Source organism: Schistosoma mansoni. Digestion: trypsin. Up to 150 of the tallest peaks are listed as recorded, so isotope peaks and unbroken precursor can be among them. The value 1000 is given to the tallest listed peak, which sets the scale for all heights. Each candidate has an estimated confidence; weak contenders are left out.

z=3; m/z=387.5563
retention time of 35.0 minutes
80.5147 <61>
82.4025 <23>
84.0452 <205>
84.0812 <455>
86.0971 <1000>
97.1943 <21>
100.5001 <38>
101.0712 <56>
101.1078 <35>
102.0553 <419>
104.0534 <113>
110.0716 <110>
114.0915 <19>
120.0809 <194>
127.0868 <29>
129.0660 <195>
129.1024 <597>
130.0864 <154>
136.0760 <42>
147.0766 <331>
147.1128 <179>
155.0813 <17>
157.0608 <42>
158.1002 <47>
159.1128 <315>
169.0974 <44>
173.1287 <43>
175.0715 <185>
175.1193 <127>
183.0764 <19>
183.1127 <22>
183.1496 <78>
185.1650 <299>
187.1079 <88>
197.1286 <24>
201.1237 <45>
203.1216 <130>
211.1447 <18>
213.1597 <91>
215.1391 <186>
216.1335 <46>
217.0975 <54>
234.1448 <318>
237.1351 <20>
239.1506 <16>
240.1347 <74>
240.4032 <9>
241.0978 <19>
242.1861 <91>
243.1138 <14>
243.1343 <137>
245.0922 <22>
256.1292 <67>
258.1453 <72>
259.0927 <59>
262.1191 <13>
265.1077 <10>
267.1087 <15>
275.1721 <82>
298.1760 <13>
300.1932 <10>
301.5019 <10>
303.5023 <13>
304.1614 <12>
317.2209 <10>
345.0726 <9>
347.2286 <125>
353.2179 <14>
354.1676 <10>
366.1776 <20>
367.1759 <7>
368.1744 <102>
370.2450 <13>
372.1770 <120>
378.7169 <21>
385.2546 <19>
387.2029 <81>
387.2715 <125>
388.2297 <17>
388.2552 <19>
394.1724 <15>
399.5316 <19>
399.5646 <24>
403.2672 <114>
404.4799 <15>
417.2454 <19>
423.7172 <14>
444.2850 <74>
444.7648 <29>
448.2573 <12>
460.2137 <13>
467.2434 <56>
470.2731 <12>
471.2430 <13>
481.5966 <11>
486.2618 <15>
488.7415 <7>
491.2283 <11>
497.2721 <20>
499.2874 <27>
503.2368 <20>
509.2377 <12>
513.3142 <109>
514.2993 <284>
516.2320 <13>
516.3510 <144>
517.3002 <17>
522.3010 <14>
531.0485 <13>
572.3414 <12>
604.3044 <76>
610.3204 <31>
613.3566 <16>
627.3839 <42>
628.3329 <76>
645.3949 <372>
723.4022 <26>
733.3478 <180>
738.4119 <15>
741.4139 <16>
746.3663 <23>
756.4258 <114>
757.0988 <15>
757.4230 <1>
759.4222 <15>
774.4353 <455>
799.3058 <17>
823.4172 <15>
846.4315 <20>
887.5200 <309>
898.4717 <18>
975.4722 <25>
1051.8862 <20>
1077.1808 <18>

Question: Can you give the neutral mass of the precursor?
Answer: 1159.647 Da = 3 × (m/z − 1.00728).

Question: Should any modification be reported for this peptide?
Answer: The answer is no.

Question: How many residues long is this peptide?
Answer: It contains 10 residues.

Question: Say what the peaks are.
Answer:
m/z 147.1128: y1 +K
m/z 275.1721: y2 +Q
m/z 403.2672: y3 +K
m/z 516.3510: y4 +L
m/z 645.3949: y5 +E
m/z 774.4353: y6 +E
m/z 887.5200: y7 +L
m/z 175.0715: b2 +SS
m/z 129.1024: y1-18
m/z 130.0864: y1-17
m/z 258.1453: y2-17
m/z 385.2546: y3-18
m/z 627.3839: y5-18
m/z 756.4258: y6-18
m/z 378.7169: y6-18^2+
m/z 157.0608: b2-18
m/z 256.1292: b3-18
m/z 147.0766: a2
m/z 300.1932: internal SVL
m/z 354.1676: internal LEE-18
m/z 370.2450: internal LKQ
m/z 372.1770: internal LEE
m/z 471.2430: internal VLEE
m/z 499.2874: internal ELKQ
m/z 84.0452: imm. E-18
m/z 84.0812: imm. K-17
m/z 86.0971: imm. L/I
m/z 101.0712: imm. Q
m/z 101.1078: imm. K
m/z 102.0553: imm. E
m/z 757.4230: y6-18 M+1

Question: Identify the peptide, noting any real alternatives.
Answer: SSVLEELKQK - 0.99

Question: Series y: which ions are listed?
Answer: y1, y2, y3, y4, y5, y6 and y7.

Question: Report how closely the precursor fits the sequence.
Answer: Theoretical m/z 387.5556; mass error +1.9 ppm.